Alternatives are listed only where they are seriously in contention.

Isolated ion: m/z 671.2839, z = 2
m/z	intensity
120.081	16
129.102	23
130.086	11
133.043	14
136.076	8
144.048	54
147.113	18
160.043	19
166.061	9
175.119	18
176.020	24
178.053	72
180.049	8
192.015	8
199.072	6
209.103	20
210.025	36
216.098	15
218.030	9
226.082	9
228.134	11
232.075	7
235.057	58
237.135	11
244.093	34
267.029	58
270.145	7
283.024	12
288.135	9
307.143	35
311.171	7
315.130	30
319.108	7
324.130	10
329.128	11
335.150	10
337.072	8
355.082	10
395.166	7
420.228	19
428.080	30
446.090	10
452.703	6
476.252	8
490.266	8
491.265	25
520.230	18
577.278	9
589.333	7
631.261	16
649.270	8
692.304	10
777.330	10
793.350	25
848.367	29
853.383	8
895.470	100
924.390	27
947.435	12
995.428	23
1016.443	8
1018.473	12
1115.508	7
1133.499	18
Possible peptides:
1. VSC[Carbamidomethyl]AMTDEIC[Carbamidomethyl]R: 90%
Modified residues: carbamidomethylation on C3 and carbamidomethylation on C10
Monoisotopic mass: 1340.5523 Da
Backbone bonds with an ion: 7 of 10
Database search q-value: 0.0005
Taxon: Homo sapiens
Neutral mass: 1340.553 Da
Order not shown by the fragments: V1-C3, E8-I9
Fragment ions: y1 175.119 | y2 335.150 | y4 577.278 | y5 692.304 | y6 793.350 | y7 924.390 | y8 995.428 | b3-H2O 329.128 | Imm-C(cam) 133.043

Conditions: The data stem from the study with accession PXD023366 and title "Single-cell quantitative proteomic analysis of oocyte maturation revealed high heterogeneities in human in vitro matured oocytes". The analysed material came from Homo sapiens. Experimental condition: material: oocyte (single cell); time: metaphase II; treatment: in vitro maturation. enzyme=trypsin. Acquired on Q Exactive HF with HCD.